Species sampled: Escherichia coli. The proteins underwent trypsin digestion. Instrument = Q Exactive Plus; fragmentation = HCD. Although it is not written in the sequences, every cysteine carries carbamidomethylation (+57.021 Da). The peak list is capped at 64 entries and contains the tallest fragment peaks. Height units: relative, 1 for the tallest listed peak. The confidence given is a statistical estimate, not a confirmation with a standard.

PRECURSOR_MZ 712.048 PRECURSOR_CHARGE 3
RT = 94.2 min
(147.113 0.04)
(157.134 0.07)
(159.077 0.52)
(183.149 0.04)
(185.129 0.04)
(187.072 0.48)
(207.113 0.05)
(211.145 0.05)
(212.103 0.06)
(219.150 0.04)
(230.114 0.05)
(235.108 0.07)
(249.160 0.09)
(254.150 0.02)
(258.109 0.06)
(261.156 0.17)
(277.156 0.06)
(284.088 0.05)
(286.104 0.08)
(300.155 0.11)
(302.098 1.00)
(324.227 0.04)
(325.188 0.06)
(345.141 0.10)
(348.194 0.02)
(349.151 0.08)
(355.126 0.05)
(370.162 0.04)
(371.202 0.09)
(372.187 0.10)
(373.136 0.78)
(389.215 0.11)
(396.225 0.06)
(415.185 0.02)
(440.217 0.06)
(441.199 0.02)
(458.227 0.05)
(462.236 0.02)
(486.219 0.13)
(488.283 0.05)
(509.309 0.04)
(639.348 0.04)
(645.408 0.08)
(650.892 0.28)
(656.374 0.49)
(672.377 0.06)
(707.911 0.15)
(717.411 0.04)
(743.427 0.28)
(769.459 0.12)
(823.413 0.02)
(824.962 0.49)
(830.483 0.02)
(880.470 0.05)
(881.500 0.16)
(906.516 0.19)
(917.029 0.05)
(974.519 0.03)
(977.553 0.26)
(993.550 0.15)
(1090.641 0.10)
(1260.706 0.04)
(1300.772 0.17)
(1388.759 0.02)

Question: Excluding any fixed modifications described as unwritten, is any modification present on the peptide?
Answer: The answer is no.

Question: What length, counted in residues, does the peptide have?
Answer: Peptide length = 20 residues.

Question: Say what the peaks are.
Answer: 147.113 y1 +K, 261.156 y2 +N, 389.215 y3 +Q, 488.283 y4 +V, 656.374 y6 +PA, 769.459 y7 +L, 906.516 y8 +H, 977.553 y9 +A, 1090.641 y10 +L, 1300.772 y12 +PL, 650.892 y12²⁺, 707.911 y13²⁺ +N, 743.427 y14²⁺ +A, 824.962 y15²⁺ +Y, 881.500 y16²⁺ +I, 917.029 y17²⁺ +A, 187.072 b2 +DA, 302.098 b3 +D, 373.136 b4 +A, 486.219 b5 +I, 371.202 y3-H2O, 372.187 y3-NH3, 639.348 y6-NH3, 284.088 b3-H2O, 355.126 b4-H2O, 159.077 a2, 345.141 a4, 458.227 a5, 157.134 internal-AI-CO, 183.149 internal-PL-CO, 185.129 internal-AI, 207.113 internal-YA-CO, 211.145 internal-PL, 212.103 internal-NP, 235.108 internal-YA, 249.160 internal-IY-CO, 258.109 internal-ADA, 277.156 internal-IY, 300.155 internal-DAI, 324.227 internal-PLL, 325.188 internal-NPL, 348.194 internal-AIY, 349.151 internal-YAN, 396.225 internal-ANPL, 462.236 internal-IYAN, 645.408 internal-PLLAHL

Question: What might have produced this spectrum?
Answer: DADAIYANPLLAHLPAVQNK (very high, 99%)